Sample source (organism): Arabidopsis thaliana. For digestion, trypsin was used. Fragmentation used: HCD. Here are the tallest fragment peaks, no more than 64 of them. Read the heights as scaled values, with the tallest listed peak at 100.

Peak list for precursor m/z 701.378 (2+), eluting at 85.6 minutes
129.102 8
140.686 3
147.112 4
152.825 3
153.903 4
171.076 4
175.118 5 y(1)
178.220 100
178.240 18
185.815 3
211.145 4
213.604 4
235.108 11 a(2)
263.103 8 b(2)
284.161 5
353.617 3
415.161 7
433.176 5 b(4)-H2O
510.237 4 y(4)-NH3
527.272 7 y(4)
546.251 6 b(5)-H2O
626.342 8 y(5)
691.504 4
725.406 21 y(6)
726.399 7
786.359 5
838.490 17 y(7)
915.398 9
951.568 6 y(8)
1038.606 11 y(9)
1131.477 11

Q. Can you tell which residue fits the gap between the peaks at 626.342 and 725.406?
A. Delta = 99.064; match: valine (V) (residue mass 99.068).

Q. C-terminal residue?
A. Arginine [R].

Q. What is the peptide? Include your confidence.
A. DFTSLIVVHTNR
Confidence: 0.99